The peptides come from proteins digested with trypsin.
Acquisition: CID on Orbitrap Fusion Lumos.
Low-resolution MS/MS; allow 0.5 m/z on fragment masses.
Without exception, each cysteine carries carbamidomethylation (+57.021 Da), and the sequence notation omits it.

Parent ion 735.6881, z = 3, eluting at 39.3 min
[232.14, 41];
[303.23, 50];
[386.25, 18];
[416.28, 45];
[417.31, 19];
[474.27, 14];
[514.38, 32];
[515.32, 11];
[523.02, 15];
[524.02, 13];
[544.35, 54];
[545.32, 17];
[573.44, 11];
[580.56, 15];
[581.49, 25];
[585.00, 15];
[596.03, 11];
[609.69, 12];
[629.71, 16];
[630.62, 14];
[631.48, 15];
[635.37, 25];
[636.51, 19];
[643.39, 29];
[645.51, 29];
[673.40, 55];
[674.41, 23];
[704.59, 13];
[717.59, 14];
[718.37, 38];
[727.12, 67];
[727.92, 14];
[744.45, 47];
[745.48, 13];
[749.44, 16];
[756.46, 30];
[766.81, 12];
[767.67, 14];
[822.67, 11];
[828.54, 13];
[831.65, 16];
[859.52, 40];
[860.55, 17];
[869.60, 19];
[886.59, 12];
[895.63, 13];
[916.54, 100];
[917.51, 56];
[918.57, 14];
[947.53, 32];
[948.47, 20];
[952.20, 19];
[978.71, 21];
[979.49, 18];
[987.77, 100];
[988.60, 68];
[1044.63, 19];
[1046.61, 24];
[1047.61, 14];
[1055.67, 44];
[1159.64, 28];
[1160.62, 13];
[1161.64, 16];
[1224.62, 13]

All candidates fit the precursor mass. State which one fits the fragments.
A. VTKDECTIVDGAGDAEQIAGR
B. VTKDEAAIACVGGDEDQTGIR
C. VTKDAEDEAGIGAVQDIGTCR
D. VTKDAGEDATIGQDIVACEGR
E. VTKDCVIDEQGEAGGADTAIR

A; VTKDECTIVDGAGDAEQIAGR. Count the b and y ions that match: 28 for A, 6 for B, 5 for C, 8 for D and 3 for E.

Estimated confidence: firm
Assignments: b19^2 987.77; y9 916.54; y9 iso1 917.51; y6 673.40; y5 544.35; y3 303.23; y7 744.45; y4 416.28; y2 232.14; y8 859.52; b8 947.53; b12^2 645.51; y12 1159.64; b10^2 581.49; b9 1046.61; y6 iso1 674.41; b19-H2O^2 978.71; b8 iso1 948.47; b18^2 952.20; y11 or y20-H2O^2 1044.63; y8 iso1 860.55; y5 iso1 545.32; b10 1161.64; b16^2 831.65; y12^2 580.56; y11^2 523.02; b8^2 474.27; b9 iso1 1047.61; y7 iso1 745.48; y12 iso1 1160.62; b17^2 895.63; b15^2 766.81; b17-H2O^2 886.59; b5 573.44; b16-H2O^2 822.67